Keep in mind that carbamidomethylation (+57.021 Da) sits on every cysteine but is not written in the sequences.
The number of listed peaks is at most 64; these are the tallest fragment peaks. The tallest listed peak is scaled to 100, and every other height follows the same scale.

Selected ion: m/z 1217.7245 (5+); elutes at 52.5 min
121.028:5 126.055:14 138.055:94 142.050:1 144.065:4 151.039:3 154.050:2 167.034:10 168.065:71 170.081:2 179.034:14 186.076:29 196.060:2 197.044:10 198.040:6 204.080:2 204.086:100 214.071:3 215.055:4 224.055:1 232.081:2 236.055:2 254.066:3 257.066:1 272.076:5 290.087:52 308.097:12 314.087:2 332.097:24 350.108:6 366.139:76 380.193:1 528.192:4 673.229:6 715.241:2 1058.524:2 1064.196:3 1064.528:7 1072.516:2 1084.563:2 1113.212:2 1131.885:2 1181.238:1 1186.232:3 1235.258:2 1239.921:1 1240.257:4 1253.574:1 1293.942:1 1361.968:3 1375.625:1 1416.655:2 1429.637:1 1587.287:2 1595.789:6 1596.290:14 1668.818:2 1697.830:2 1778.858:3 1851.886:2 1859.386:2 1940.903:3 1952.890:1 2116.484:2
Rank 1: unknown
Observed mass: 6083.586 Da

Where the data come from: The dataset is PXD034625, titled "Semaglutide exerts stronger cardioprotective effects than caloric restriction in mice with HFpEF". Source species: Mus musculus. Sample conditions: material: blood plasma. enzyme=trypsin. MS/MS fragmentation: HCD.